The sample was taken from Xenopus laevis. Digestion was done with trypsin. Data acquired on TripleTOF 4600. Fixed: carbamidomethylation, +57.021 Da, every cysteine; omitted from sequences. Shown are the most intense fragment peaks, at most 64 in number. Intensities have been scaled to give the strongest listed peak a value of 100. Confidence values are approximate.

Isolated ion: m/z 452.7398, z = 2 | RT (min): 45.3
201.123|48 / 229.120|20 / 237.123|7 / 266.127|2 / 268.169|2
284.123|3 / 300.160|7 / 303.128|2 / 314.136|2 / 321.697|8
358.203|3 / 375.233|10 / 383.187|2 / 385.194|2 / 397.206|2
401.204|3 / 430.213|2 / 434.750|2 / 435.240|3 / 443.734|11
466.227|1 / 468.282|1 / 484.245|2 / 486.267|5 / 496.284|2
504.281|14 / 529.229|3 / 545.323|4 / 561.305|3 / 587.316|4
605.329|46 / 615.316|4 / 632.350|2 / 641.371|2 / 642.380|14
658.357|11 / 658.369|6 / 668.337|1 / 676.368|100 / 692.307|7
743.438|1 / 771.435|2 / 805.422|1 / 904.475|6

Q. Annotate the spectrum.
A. 375.233 -> y_3; 504.281 -> y_4; 605.329 -> y_5; 676.368 -> y_6; 229.120 -> b_2; 300.160 -> b_3; 401.204 -> b_4; 486.267 -> y_4-H2O; 587.316 -> y_5-H2O; 658.357 -> y_6-H2O; 771.435 -> y_7-H2O; 201.123 -> a_2; 443.734 -> p-H2O++; 904.475 -> p

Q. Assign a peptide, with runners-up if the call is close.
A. DLATETVR (confidence 98%)